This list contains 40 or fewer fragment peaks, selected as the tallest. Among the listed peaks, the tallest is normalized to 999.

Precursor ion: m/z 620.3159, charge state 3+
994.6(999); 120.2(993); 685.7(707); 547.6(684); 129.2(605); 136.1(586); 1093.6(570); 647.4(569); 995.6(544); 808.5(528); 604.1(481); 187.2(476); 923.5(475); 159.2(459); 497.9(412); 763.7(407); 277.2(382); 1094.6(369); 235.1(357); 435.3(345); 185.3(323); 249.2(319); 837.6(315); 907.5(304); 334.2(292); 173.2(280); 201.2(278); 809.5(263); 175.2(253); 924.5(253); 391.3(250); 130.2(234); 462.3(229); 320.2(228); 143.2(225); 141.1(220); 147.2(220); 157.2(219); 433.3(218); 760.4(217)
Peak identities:
y1 +R	175.2
y3 +PY	435.3
y7	808.5
y8 +D	923.5
y9 +A	994.6
y9(2+)	497.9
y10 +V	1093.6
y10(2+)	547.6
y11(2+) +L	604.1
y12(2+) +Y	685.7
y14(2+) +GV	763.7
b2 +GE	187.2
b3 +F	334.2
b4 +G	391.3
b8(2+)	433.3
y1-H2O	157.2
y2-H2O	320.2
a2	159.2
y8(2+) or a5	462.3
imm F	120.2
imm Y	136.1
y7 M+1	809.5
y8 M+1	924.5
y9 M+1	995.6
y10 M+1	1094.6
Best match: GEFGVYLVADGTSKPYR
Certainty: confident, 99%
Formula: C85H127N21O26
Calculated mass: 1857.9261 Da
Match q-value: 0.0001
Protein's organism: Exaiptasia diaphana
Residues whose order the peaks leave open: G1-E2, G11-K14, P15-Y16

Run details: The sample material stems from Exaiptasia diaphana. Experimental condition: material: host tissue fraction (symbionts removed). The sample was digested using trypsin. How were the spectra acquired? On Orbitrap Fusion Lumos, using HCD. Fragment tolerance: 0.5 m/z.